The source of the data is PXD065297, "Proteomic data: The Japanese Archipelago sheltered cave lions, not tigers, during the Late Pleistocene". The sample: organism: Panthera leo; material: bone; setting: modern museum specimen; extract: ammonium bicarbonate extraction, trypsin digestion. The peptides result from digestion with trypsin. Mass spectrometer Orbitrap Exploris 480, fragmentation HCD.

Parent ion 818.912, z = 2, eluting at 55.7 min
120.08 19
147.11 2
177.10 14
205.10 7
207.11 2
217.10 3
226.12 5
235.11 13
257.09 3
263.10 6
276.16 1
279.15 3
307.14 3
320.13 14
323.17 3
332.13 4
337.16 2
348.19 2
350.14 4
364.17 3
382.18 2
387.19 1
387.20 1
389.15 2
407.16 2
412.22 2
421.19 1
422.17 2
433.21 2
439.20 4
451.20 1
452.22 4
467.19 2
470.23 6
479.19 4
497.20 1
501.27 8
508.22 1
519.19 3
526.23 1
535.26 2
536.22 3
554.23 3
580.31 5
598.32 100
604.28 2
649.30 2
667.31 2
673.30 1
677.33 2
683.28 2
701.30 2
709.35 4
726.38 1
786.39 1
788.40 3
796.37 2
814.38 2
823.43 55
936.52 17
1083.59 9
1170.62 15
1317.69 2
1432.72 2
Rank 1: GFDFSFLPQPPQEK (99%)
Chemical formula: C78H109N17O22; Calculated mass: 1635.7933 Da; Matched intensity: 88%; Cleavages seen: 11 of 13; Measured neutral mass: 1635.809 Da; Termini: one end was not made by the enzyme
Fragment ions: 147.11 [y1] | 276.16 [y2] | 501.27 [y4] | 598.32 [y5] | 726.38 [y6] | 823.43 [y7] | 412.22 [y7²⁺] | 936.52 [y8] | 1083.59 [y9] | 1170.62 [y10] | 1317.69 [y11] | 1432.72 [y12] | 205.10 [b2] | 320.13 [b3] | 467.19 [b4] | 554.23 [b5] | 701.30 [b6] | 814.38 [b7] | 387.19 [y3-NH3] | 580.31 [y5-H2O] | 709.35 [y6-NH3] | 536.22 [b5-H2O] | 683.28 [b6-H2O] | 796.37 [b7-H2O] | 177.10 [a2] | 439.20 [a4] | 526.23 [a5] | 673.30 [a6] | 786.39 [a7] | 207.11 [internal-FS-CO] | 217.10 [internal-FS-H2O] | 226.12 [internal-PQ] | 235.11 [internal-FS] | 263.10 [internal-FD] | 323.17 [internal-PQP] | 332.13 [internal-DFS-H2O] | 348.19 [internal-SFL] | 350.14 [internal-DFS] | 364.17 [internal-FSF-H2O] | 382.18 [internal-FSF] | 452.22 [internal-PPQE] | 497.20 [internal-FDFS] | 677.33 [internal-PQPPQE] | 120.08 [F immonium]